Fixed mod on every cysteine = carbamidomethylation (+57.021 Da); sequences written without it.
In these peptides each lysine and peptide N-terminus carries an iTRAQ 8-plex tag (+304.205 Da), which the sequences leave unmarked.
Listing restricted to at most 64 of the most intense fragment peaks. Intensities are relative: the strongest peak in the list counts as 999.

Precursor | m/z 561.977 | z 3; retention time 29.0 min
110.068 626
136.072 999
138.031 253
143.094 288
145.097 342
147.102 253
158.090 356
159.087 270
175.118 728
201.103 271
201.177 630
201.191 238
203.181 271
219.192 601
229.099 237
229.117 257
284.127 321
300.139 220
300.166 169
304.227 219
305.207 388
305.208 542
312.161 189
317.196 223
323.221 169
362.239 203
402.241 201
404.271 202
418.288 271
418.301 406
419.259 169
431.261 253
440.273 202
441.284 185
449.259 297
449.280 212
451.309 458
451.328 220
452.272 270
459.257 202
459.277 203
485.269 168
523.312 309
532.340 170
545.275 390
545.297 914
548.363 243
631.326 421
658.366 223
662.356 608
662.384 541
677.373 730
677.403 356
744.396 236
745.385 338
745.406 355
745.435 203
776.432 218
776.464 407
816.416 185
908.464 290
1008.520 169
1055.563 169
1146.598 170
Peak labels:
* 175.12 = y1
* 317.20 = y3
* 545.28 = y5
* 658.37 = y6
* 745.41 = y7
* 908.46 = y8
* 362.24 = b1
* 449.26 = b2
* 677.37 = b4
* 776.43 = b5
* 158.09 = y1-NH3
* 300.17 = y3-NH3
* 431.26 = b2-H2O
* 1008.52 = b7-H2O
* 136.07 = imm Y
* 305.21 = whole tag
Best hit: GSLDVYSIPMAAR (confident)
Chemical formula: C67[13C]7H122N19[15N]O22S; Cleavages seen: 9 of 12; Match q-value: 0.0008; Neutral mass: 1682.909 Da

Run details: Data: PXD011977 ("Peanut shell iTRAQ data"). The biological material was derived from Arachis hypogaea. Cleaved with trypsin. These spectra were measured on TripleTOF 5600.